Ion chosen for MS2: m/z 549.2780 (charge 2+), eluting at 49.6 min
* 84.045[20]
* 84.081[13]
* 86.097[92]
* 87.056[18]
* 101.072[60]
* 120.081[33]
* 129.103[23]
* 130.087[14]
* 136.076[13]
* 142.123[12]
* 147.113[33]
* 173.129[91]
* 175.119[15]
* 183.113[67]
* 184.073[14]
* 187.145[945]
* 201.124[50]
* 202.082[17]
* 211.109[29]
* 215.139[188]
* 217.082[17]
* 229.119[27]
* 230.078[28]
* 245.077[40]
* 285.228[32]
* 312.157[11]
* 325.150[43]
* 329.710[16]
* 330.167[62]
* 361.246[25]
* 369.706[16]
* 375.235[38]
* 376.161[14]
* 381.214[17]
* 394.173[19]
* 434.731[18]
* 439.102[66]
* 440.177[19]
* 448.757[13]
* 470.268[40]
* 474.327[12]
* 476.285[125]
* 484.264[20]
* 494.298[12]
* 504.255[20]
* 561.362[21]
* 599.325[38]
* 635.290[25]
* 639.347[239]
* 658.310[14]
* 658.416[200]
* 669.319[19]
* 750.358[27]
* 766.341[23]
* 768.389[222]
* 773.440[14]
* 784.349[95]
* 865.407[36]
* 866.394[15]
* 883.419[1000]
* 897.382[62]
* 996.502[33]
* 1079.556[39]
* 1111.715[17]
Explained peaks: 375.235 -> y3 | 476.285 -> y4 | 639.347 -> y5 | 768.389 -> y6 | 883.419 -> y7 | 996.502 -> y8 | 215.139 -> b2 | 330.167 -> b3 | 865.407 -> y7-H2O | 866.394 -> y7-NH3 | 312.157 -> b3-H2O | 187.145 -> a2 | 201.124 -> internal LD-CO | 217.082 -> internal DE-CO | 229.119 -> internal LD | 245.077 -> internal DE | 84.045 -> imm(E-H2O) | 86.097 -> imm(L/I) | 136.076 -> imm(Y)
Rank 1: TLDEYTTRV
ID confidence: 99%
Modified residues: none; Elemental formula: C47H76N12O18; Calculated mass: 1096.5401 Da; Error: +1.3 ppm; Matched intensity: 68%; Backbone bonds with an ion: 6 of 8; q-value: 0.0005; Source protein: Nuclear respiratory factor 1 (NRF1, Q16656); Protein positions: 118-126; Measured neutral mass: 1096.541 Da; Stretches of unproven order: T7-V9

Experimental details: Sample from Homo sapiens. The sample: extract: MHC class I immunoprecipitated peptides. Keep in mind that nobody digested this sample with a protease before measuring it. For these measurements the instrument was orbitrap.